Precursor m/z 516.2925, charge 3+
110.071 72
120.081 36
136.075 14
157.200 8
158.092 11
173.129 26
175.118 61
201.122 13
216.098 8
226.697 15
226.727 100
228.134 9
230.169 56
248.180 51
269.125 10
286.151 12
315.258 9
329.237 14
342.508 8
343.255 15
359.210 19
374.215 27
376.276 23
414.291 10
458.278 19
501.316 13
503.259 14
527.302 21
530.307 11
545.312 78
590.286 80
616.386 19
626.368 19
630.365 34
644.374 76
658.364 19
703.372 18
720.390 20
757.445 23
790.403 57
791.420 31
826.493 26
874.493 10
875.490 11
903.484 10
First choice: [TMT6plex]-EVSVISISEAQR
Estimated confidence: confident
Molecular formula: C63[13C]4H116N17[15N]O23 | Theoretical neutral mass: 1545.8565 Da | Precursor error: -0.6 ppm | Bond coverage: 10 of 11 | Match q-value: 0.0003 | Precursor neutral mass: 1545.856 Da | Residues whose order the peaks leave open: A10-Q11
Assignments: {"158.092": "y1-NH3", "173.129": "int(IS-CO)", "175.118": "y1", "201.122": "int(IS)", "230.169": "cleaved tag", "286.151": "y2-NH3", "359.210": "b1", "374.215": "y3", "458.278": "b2", "503.259": "y4", "527.302": "b3-H2O", "545.312": "b3", "590.286": "y5", "616.386": "a4", "626.368": "b4-H2O", "644.374": "b4", "703.372": "y6", "790.403": "y7", "791.420": "y7 isotope", "826.493": "b6-H2O", "903.484": "y8"}

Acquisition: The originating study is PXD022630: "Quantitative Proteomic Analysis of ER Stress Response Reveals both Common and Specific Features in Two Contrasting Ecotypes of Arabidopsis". The analysed material came from Arabidopsis thaliana. Sample conditions: material: whole seedlings. Proteolysis: trypsin. Fragmentation by HCD; spectra measured on Q Exactive.